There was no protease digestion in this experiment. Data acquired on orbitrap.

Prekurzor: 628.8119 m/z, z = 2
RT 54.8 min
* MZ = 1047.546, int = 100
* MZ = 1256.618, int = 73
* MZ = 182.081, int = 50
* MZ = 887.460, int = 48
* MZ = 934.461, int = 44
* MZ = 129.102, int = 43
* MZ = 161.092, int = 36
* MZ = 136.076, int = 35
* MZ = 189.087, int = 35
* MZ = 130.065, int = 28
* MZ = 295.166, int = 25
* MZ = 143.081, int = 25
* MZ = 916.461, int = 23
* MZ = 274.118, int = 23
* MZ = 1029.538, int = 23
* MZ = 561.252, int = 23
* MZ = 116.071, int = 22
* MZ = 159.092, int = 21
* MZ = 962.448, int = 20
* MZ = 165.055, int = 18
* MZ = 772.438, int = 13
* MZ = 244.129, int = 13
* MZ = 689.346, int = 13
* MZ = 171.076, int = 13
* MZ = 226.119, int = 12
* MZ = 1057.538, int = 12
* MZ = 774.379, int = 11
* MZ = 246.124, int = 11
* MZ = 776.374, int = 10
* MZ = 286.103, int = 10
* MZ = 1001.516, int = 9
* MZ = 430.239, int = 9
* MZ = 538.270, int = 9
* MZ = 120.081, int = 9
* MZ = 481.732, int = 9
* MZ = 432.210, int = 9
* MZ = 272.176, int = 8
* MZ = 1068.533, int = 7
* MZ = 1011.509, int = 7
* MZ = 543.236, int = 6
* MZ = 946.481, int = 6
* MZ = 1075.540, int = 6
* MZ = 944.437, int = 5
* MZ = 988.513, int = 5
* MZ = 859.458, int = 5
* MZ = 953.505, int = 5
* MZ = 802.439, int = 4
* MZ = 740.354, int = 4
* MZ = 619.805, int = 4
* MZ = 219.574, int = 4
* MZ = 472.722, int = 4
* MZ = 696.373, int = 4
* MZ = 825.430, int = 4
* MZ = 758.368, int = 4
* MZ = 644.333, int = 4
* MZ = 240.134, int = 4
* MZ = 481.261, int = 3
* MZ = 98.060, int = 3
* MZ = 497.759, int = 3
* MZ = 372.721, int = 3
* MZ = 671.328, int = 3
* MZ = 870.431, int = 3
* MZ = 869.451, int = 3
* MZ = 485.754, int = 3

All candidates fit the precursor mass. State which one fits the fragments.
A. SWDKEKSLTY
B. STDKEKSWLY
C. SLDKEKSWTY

STDKEKSWLY, choice B.

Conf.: 99%
Peak annotations: 136.076 [immonium Y], 159.092 [immonium W], 161.092 [a(2)], 171.076 [b(2)-H2O], 182.081 [y(1)], 189.087 [b(2)], 286.103 [b(3)-H2O], 295.166 [y(2)], 432.210 [b(4)], 472.722 [b(8)-H2O(2+)], 481.732 [b(8)(2+)], 538.270 [b(9)(2+)], 543.236 [b(5)-H2O], 561.252 [b(5)], 619.805 [parent-H2O(2+)], 671.328 [b(6)-H2O], 689.346 [b(6)], 696.373 [y(5)], 758.368 [b(7)-H2O], 776.374 [b(7)], 934.461 [a(8)], 944.437 [b(8)-H2O], 953.505 [y(7)], 962.448 [b(8)], 1047.546 [a(9)], 1057.538 [b(9)-H2O], 1068.533 [y(8)], 1075.540 [b(9)], 1256.618 [parent]